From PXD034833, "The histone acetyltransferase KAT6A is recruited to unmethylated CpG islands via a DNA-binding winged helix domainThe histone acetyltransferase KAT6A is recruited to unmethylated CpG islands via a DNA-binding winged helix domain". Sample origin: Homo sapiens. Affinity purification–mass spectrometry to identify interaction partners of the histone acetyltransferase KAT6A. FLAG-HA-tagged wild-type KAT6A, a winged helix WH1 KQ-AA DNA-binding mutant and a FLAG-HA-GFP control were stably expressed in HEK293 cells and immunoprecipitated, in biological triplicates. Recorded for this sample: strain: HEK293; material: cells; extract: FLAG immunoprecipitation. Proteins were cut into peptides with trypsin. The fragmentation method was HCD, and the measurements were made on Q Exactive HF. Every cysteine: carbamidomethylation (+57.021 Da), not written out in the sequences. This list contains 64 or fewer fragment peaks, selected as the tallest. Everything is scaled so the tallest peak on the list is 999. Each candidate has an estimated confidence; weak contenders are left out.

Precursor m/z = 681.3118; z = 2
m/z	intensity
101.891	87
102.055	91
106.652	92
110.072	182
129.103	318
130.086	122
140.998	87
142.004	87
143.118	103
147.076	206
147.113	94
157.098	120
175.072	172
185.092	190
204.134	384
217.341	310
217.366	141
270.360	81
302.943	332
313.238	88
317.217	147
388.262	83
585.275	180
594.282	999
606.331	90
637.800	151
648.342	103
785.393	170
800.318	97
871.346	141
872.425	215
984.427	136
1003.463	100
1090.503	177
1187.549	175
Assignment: SSPSMSHMEALGK (0.99)
Mass error: -1.8 ppm; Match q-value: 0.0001; Taxon: Homo sapiens; Precursor neutral mass: 1360.609 Da; Residues the ladder does not order: M8-E9
Ion assignments:
101.891	87	?
102.055	91	immonium E
106.652	92	?
110.072	182	immonium H
129.103	318	y1-H2O
130.086	122	y1-NH3
140.998	87	?
142.004	87	?
143.118	103	?
147.076	206	a2
147.113	94	y1
157.098	120	internal SP-CO
175.072	172	b2
185.092	190	internal SP
204.134	384	y2
217.341	310	?
217.366	141	?
270.360	81	?
302.943	332	?
313.238	88	?
317.217	147	y3
388.262	83	y4
585.275	180	y11-H2O 2+
594.282	999	y11 2+
606.331	90	?
637.800	151	y12 2+
648.342	103	y6
785.393	170	y7
800.318	97	?
871.346	141	?
872.425	215	y8
984.427	136	?
1003.463	100	y9
1090.503	177	y10
1187.549	175	y11